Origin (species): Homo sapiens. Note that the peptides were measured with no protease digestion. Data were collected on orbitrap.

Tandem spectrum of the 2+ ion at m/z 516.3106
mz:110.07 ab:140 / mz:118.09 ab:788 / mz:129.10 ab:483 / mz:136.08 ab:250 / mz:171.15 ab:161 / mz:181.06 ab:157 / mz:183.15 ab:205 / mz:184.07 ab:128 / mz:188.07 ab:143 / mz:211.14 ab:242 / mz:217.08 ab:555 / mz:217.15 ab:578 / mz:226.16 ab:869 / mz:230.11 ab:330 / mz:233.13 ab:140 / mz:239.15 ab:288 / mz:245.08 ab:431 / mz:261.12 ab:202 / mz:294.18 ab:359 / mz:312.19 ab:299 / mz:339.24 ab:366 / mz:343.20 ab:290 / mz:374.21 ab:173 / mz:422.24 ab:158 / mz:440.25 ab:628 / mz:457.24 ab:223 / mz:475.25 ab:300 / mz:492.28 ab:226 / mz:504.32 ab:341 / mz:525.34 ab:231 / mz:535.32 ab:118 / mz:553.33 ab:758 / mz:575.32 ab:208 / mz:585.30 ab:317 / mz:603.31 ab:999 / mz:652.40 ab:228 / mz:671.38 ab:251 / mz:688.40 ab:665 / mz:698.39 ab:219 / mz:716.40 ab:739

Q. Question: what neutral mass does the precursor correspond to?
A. 1030.607 Da [(m/z − 1.00728) × 2].

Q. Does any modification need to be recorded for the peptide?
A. Nope.

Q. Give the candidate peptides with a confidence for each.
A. YPLTQLVVV [0.99]

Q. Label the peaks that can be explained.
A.
118.09  y1
217.15  y2
261.12  b2
374.21  b3
475.25  b4
603.31  b5
716.40  b6
457.24  b4-H2O
585.30  b5-H2O
698.39  b6-H2O
233.13  a2
575.32  a5
688.40  a6
294.18  internal PLT-H2O
312.19  internal PLT
343.20  internal LTQ
440.25  internal PLTQ
553.33  internal PLTQL
652.40  internal PLTQLV
136.08  imm. Y

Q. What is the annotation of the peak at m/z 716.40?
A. The m/z 716.40 peak is b6, meaning the first 6 residues (YPLTQL), charge 1+.